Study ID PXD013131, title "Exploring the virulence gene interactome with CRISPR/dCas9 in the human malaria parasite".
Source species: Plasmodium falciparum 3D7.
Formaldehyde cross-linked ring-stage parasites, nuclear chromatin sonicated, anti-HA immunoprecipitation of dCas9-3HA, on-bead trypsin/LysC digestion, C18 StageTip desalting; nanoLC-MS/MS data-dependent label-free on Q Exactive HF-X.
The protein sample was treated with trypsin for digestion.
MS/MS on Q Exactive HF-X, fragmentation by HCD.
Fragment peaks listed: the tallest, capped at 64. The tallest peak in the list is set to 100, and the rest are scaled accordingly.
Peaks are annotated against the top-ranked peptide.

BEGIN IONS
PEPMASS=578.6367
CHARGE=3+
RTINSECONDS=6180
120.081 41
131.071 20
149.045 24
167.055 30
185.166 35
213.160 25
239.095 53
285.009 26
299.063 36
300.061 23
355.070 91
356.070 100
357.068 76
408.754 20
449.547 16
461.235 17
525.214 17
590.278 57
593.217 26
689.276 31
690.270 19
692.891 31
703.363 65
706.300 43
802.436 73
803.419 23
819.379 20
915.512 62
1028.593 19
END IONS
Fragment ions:
ion	m/z
y4+	461.235
y5+ +E	590.278
y6+ +L	703.363
y7+ +V	802.436
y8+ +I	915.512
y9+ +L	1028.593
b5+	593.217
b6+ +L	706.300
b7+ +L	819.379
b6-NH3+	689.276
int IV-CO	185.166
int IV	213.160
imm. F	120.081
Proposed peptide: TDFDNLLIVLENAEK
Probability correct: 0.99
Runners-up: nothing close
PTMs: none | Chemical formula: C77H124N18O27 | Bond coverage: 7 of 14 | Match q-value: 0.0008 | Measured neutral mass: 1732.888 Da | Residues whose order the peaks leave open: T1-N5, N12-K15